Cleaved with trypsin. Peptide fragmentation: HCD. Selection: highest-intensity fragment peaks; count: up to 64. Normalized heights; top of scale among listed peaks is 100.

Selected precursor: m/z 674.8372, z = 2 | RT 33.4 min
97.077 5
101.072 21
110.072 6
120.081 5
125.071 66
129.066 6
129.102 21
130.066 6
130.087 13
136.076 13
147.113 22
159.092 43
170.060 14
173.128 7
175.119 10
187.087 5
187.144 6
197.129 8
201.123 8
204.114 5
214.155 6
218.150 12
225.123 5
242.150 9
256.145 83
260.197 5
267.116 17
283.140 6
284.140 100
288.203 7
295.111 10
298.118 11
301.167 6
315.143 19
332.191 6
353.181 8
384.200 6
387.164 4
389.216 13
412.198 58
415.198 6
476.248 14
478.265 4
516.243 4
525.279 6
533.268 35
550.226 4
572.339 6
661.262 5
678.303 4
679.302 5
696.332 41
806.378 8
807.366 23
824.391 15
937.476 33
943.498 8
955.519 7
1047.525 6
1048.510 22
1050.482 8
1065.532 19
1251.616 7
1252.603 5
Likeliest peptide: PWQIQYGSGNAK, high
Elemental formula: C61H89N17O18; Error: +2.0 ppm; Residues the ladder does not order: none
Fragment ions: b2 = 284.14; a2 = 256.15; b3 = 412.20; imm(W) = 159.09; y7 = 696.33; y6 = 533.27; y9 = 937.48; y8-NH3 = 807.37; y1 = 147.11; y10-NH3 = 1048.51; y1-H2O = 129.10; imm(Q) = 101.07; y10 = 1065.53; y8 = 824.39; y5 = 476.25; y1-NH3 = 130.09; y4 = 389.22; imm(Y) = 136.08; y2 = 218.15; int. QI = 242.15; y2-NH3 = 201.12; y8-H2O = 806.38; y11 = 1251.62; b4 = 525.28; int. QI-CO = 214.16; y3 = 332.19; y10-H2O = 1047.53; a3 = 384.20; y7-NH3 = 679.30; y6-NH3 = 516.24